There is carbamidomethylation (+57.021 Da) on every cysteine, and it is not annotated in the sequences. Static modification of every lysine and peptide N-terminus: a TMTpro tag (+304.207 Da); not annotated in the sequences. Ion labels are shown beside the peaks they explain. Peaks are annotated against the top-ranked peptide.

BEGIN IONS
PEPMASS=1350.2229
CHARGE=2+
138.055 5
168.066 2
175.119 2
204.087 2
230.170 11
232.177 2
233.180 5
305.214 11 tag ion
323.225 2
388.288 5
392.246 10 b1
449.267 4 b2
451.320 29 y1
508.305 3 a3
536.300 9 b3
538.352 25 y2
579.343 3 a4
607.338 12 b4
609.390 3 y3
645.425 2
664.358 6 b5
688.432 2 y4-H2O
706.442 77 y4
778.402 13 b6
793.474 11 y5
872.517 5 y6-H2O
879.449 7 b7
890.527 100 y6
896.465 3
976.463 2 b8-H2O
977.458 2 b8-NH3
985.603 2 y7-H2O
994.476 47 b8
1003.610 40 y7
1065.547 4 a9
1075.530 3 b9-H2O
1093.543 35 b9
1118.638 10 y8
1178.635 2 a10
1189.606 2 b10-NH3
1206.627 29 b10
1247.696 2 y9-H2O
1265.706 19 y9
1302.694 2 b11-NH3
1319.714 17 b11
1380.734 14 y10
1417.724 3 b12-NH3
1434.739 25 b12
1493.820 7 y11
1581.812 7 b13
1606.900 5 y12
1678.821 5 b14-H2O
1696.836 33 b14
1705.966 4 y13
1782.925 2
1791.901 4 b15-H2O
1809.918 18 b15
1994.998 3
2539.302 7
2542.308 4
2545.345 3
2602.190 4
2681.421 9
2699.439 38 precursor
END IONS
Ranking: {"SGSAGNTDVLLDFDLPSPASK": "secure"}
Molecular formula: C106[13C]14H193N25[15N]4O40; Calculated mass: 2698.4311 Da; Cleavages seen: 20 of 20; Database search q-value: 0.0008; Species: Python bivittatus; Neutral mass: 2698.431 Da; Stretches of unproven order: none

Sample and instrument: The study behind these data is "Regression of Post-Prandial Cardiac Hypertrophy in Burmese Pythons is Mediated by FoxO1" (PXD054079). Organism of origin: Python bivittatus. Experimental condition: material: heart ventricle tissue; mixed: pooled feeding timepoints (TMT multiplex). Proteolysis: trypsin. Instrument | Q Exactive HF-X. Peaks come from MaxQuant's processed lists, in which most multiply charged fragments are given as 1+.